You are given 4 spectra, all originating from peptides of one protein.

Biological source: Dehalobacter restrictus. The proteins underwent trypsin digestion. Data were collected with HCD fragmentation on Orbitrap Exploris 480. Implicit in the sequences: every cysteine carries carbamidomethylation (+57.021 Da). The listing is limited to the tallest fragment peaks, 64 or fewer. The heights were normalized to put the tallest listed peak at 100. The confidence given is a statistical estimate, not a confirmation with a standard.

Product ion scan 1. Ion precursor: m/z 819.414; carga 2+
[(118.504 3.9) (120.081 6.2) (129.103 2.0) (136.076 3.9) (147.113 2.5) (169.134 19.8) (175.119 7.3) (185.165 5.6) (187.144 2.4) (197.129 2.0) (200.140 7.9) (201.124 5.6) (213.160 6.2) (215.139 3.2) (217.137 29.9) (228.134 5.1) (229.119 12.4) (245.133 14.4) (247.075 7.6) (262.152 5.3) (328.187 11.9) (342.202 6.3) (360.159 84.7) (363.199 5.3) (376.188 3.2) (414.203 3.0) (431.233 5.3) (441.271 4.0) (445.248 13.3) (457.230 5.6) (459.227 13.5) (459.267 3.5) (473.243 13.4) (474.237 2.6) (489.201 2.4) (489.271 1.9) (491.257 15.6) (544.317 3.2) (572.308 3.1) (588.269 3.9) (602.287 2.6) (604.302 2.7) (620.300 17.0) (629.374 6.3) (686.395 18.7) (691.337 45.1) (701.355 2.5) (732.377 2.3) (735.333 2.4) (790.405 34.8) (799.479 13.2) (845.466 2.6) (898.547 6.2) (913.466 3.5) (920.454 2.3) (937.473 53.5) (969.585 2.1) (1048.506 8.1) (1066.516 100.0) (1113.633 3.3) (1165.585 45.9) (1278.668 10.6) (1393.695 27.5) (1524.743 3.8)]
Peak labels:
| m/z | ion |
|---|---|
| 120.081 | immonium F |
| 175.119 | y1 |
| 185.165 | internal LV-CO |
| 201.124 | internal DL-CO |
| 213.160 | internal LV |
| 217.137 | a2 |
| 229.119 | internal DL |
| 245.133 | b2 |
| 247.075 | internal MD |
| 262.152 | y2 |
| 328.187 | internal DLV |
| 342.202 | internal LVE |
| 360.159 | b3 |
| 363.199 | y3 |
| 376.188 | internal VEF |
| 445.248 | a4 |
| 457.230 | internal DLVE |
| 459.227 | internal MDLV |
| 473.243 | b4 |
| 489.271 | internal LVEF |
| 491.257 | y4 |
| 544.317 | a5 |
| 572.308 | b5 |
| 602.287 | y5-H2O |
| 620.300 | y5 |
| 691.337 | y6 |
| 701.355 | b6 |
| 790.405 | y7 |
| 920.454 | y8-NH3 |
| 937.473 | y8 |
| 1048.506 | y9-H2O |
| 1066.516 | y9 |
| 1165.585 | y10 |
| 1278.668 | y11 |
| 1393.695 | y12 |
| 1524.743 | y13 |
Call: IMDLVEFVAEQTSR
Conf.: 0.99
Other contenders: n/a

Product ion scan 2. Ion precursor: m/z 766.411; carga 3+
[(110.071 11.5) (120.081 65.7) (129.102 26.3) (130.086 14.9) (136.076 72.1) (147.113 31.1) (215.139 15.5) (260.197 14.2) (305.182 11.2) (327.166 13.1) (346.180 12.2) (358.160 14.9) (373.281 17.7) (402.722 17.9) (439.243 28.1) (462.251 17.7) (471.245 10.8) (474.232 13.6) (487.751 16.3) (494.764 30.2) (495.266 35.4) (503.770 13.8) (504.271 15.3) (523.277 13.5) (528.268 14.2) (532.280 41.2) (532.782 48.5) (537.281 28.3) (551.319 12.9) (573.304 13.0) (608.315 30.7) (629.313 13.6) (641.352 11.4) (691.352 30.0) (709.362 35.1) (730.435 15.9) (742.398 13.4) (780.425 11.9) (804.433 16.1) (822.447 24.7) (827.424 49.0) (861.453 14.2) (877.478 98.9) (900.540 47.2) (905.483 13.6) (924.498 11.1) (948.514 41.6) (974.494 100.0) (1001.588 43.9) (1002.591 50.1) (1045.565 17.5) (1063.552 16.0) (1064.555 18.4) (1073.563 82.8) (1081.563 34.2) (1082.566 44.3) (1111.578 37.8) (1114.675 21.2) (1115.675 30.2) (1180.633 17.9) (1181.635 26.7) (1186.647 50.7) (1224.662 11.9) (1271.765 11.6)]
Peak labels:
| m/z | ion |
|---|---|
| 120.081 | immonium F |
| 129.102 | y1-H2O |
| 130.086 | y1-NH3 |
| 136.076 | immonium Y |
| 147.113 | y1 |
| 305.182 | y3 |
| 327.166 | internal PTQ |
| 439.243 | y8++ |
| 474.232 | internal PTQF |
| 487.751 | b8++ |
| 537.281 | b9++ |
| 551.319 | y5 |
| 573.304 | internal PTQFV |
| 780.425 | y7 |
| 827.424 | b7 |
| 877.478 | y8 |
| 948.514 | y9 |
| 974.494 | b8 |
| 1045.565 | a9 |
| 1073.563 | b9 |
| 1111.578 | y10 |
| 1186.647 | b10 |
| 1224.662 | y11 |
Call: DIREELAFVLYAPTQFVSAK
Conf.: 0.99
Other contenders: n/a
Further peaks fit a co-eluting peptide: HGQTLATLTTGVLTGIDEILIK, 3+, precursor 765.44. Ions: y2 260.197, y3 373.281, b6 608.315, b7 709.362, y6 730.435, b8 822.447, y8 900.540, y9 1001.588, b11 1081.563, y10 1114.675, b12 1180.633

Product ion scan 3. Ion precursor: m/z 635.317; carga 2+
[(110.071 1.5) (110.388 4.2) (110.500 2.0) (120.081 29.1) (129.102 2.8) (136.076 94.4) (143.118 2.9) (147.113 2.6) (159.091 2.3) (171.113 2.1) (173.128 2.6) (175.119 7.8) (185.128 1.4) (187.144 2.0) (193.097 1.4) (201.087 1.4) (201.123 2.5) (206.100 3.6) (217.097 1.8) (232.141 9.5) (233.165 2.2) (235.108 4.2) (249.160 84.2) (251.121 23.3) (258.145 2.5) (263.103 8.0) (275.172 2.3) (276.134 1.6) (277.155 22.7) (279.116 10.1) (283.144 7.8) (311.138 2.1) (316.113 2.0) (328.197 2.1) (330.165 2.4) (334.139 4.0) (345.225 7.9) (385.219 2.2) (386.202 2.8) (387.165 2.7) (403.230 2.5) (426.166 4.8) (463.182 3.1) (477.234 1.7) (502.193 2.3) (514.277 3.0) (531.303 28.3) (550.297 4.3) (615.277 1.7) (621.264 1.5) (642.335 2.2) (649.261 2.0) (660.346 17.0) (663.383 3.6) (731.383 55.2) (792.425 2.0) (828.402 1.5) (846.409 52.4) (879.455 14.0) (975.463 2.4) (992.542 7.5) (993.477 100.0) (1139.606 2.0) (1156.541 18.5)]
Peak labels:
| m/z | ion |
|---|---|
| 120.081 | immonium F |
| 136.076 | immonium Y |
| 143.118 | internal LG-CO |
| 159.091 | immonium W |
| 171.113 | internal LG |
| 175.119 | y1 |
| 201.087 | internal AE |
| 232.141 | y2 |
| 235.108 | internal FD-CO |
| 249.160 | a2 |
| 263.103 | internal FD |
| 277.155 | b2 |
| 283.144 | internal YF-CO |
| 311.138 | internal YF |
| 316.113 | internal DAE |
| 328.197 | y3-NH3 |
| 334.139 | internal FDA |
| 345.225 | y3 |
| 387.165 | internal AEW |
| 426.166 | internal YFD |
| 463.182 | internal FDAE |
| 502.193 | internal DAEW |
| 514.277 | y4-NH3 |
| 531.303 | y4 |
| 642.335 | y5-H2O |
| 660.346 | y5 |
| 731.383 | y6 |
| 828.402 | y7-H2O |
| 846.409 | y7 |
| 975.463 | y8-H2O |
| 993.477 | y8 |
| 1156.541 | y9 |
Call: LYFDAEWLGR
Conf.: 0.99
Other contenders: n/a
Further peaks fit a co-eluting peptide: MFISELFQQK, 2+, precursor 635.83. Ions: y1 147.113, y2 275.172, b2 279.116, y3 403.230, y4 550.297, y5 663.383, y6 792.425, y7 879.455, y8 992.542, y9 1139.606

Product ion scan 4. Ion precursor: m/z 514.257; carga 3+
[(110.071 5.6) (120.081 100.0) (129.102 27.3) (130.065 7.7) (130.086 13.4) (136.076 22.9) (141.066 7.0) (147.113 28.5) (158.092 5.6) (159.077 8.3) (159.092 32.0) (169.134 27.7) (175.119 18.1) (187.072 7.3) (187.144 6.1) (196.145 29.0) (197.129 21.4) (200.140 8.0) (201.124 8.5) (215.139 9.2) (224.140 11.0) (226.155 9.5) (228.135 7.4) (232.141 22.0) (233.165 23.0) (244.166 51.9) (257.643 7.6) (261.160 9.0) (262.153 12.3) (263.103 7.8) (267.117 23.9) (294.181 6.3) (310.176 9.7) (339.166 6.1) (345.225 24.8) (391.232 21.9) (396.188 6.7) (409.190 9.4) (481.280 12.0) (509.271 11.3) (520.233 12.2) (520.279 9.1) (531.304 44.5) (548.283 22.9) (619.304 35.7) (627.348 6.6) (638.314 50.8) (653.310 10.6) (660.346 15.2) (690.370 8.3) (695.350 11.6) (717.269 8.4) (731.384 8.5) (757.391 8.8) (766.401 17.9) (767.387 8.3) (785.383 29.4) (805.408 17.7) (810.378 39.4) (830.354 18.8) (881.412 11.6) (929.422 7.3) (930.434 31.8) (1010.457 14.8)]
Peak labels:
| m/z | ion |
|---|---|
| 120.081 | immonium F |
| 136.076 | immonium Y |
| 158.092 | y1-NH3 |
| 159.092 | immonium W |
| 175.119 | y1 |
| 232.141 | y2 |
| 257.643 | y4-NH3++ |
| 345.225 | y3 |
| 531.304 | y4 |
| 548.283 | b4 |
| 660.346 | y5 |
| 695.350 | b5 |
| 731.384 | y6 |
| 810.378 | b6 |
| 881.412 | b7 |
| 1010.457 | b8 |
Call: DRLYFDAEWLGR
Conf.: 0.99
Other contenders: n/a

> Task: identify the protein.
GTPase Der (der, A0A857DK78).

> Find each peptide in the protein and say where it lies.
DRLYFDAEWLGR (40-51), LYFDAEWLGR (42-51), DIREELAFVLYAPTQFVSAK (315-334), IMDLVEFVAEQTSR (342-355).

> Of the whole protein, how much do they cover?
46 of 443 amino acid residues (10%).